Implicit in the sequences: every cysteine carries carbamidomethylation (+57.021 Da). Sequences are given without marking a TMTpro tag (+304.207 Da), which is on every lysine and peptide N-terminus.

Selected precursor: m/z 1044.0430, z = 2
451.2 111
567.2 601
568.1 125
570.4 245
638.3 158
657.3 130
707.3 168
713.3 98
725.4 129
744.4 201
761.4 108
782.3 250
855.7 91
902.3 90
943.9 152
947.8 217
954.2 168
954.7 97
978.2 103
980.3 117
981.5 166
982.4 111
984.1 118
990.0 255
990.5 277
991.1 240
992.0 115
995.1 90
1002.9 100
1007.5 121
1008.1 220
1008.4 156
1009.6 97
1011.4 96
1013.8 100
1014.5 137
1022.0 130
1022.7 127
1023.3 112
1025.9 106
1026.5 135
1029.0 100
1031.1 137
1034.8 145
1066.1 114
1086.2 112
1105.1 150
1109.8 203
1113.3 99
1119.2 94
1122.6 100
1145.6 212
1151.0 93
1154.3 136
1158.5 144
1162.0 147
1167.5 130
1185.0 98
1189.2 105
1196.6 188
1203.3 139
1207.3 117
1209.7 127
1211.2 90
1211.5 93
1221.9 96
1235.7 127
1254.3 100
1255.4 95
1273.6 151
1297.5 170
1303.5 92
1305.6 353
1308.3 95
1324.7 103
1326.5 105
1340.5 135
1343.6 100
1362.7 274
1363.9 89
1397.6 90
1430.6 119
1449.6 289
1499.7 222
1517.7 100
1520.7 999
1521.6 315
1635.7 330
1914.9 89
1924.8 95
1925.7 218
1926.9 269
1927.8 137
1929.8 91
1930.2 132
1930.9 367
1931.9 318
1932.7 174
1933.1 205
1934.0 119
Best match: FDASGPYSTLSSPQLGR, 99%
Calculated mass: 2086.0656 Da
Mass error: +2.8 ppm
Explained intensity: 34%
Cleavages seen: 8 of 16
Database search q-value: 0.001
Source protein: Deoxyribonuclease (DNASE1L1, F7FYN3)
Peaks accounted for: 567.2 -> b2; 568.1 -> b2 isotope; 570.4 -> y5; 638.3 -> b3; 657.3 -> y6; 707.3 -> b4-H2O; 725.4 -> b4 or y14(2+); 744.4 -> y7; 782.3 -> b5; 1014.5 -> a7; 1034.8 -> precursor-H2O(2+); 1305.6 -> y12; 1343.6 -> b10; 1362.7 -> y13; 1363.9 -> y13 isotope; 1430.6 -> b11; 1449.6 -> y14; 1499.7 -> b12-H2O; 1517.7 -> b12; 1520.7 -> y15; 1521.6 -> y15 isotope; 1635.7 -> y16

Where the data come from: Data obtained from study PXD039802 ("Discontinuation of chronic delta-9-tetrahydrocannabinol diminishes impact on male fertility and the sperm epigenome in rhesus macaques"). The sample was prepared from Macaca mulatta. Adult male rhesus macaques consumed daily THC edibles with stepwise dose increases, then stopped THC; each animal served as its own control. Seminal fluid was sampled before THC, at moderate and heavy THC doses, and after discontinuation, and compared by TMT quantitative proteomics. Conditions of this sample: run type: fraction series; material: seminal fluid; mixed conditions: pre-THC, moderate THC, heavy THC and post-discontinuation samples plus pooled reference. The peptides result from digestion with trypsin. MS/MS acquired on Orbitrap Fusion. The fragment scans are low resolution (about ±0.5 m/z).